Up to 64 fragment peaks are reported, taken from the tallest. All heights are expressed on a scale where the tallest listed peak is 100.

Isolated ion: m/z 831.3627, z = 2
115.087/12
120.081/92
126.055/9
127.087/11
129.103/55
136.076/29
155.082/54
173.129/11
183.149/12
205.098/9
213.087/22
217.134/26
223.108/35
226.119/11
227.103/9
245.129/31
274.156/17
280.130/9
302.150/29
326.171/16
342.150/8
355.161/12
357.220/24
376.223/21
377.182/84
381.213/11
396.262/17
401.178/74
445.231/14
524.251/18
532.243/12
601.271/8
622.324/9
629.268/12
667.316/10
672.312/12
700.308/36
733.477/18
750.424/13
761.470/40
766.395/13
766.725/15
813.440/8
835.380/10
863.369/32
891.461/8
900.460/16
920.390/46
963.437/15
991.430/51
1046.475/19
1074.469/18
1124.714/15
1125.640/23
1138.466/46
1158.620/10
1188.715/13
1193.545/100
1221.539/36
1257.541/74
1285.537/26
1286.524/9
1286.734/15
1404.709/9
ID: REDPMAYGAM(+15.99)FPGFG
How sure: firm, 99%
Lower-ranked matches: none found
Formula: C74H104N18O22S2; Precursor error: +5.7 ppm; Matched intensity: 50%; Bonds covered: 10 of 14; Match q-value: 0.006; Species: Homo sapiens; Observed mass: 1660.711 Da; Order not shown by the fragments: R1-D3, P4-M5, F14-G15
Matched peaks:
115.087/12 = none
120.081/92 = imm F
126.055/9 = none
127.087/11 = none
129.103/55 = none
136.076/29 = imm Y
155.082/54 = none
173.129/11 = none
183.149/12 = none
205.098/9 = y2-H2O+
213.087/22 = none
217.134/26 = none
223.108/35 = y2+
226.119/11 = none
227.103/9 = none
245.129/31 = none
274.156/17 = none
280.130/9 = y3+
302.150/29 = FPG internal
326.171/16 = none
342.150/8 = none
355.161/12 = none
357.220/24 = none
376.223/21 = none
377.182/84 = y4+
381.213/11 = none
396.262/17 = none
401.178/74 = b3+
445.231/14 = none
524.251/18 = y5+
532.243/12 = none
601.271/8 = none
622.324/9 = none
629.268/12 = b5+
667.316/10 = none
672.312/12 = a6+
700.308/36 = b6+
733.477/18 = none
750.424/13 = none
761.470/40 = none
766.395/13 = none
766.725/15 = none
813.440/8 = none
835.380/10 = a7+
863.369/32 = b7+
891.461/8 = none
900.460/16 = none
920.390/46 = b8+
963.437/15 = a9+
991.430/51 = b9+
1046.475/19 = none
1074.469/18 = b10-CH4SO+
1124.714/15 = none
1125.640/23 = none
1138.466/46 = b10+
1158.620/10 = none
1188.715/13 = none
1193.545/100 = none
1221.539/36 = b11-CH4SO+
1257.541/74 = a11+
1285.537/26 = b11+
1286.524/9 = none
1286.734/15 = none
1404.709/9 = none

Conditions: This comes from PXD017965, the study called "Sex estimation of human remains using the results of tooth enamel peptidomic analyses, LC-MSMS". Origin (species): Homo sapiens. Sample details: material: tooth enamel (archaeological remains). Data were acquired on peptides that had not been treated with a protease. The instrument used was Q Exactive.